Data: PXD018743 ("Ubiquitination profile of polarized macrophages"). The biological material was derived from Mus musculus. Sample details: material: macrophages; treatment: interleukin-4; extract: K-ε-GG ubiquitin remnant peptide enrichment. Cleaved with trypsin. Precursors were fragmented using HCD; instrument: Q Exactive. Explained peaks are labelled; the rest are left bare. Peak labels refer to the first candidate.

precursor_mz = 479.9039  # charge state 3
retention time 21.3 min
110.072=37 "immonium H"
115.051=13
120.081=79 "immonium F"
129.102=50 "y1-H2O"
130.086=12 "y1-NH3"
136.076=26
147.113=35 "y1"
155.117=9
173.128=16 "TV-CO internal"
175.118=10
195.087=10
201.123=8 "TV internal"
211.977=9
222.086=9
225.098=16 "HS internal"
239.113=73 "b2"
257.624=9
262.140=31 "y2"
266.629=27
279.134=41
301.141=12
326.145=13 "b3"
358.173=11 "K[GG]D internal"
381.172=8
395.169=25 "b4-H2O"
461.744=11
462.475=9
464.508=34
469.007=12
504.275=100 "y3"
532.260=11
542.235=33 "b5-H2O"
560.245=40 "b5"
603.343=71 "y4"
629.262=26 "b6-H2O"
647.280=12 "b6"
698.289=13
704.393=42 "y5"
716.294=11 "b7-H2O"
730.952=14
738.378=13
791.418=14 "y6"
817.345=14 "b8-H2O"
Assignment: THSSFSSTVK[GG]DK
Match probability: 99%
PTMs: a diglycine remnant of ubiquitin on K10
Elemental formula: C60H96N18O23
Calculated mass: 1436.6896 Da
Precursor mass error: +0.2 ppm
Explained intensity: 72%
Neutral mass: 1436.690 Da
Stretches of unproven order: T1-H2, S4-F5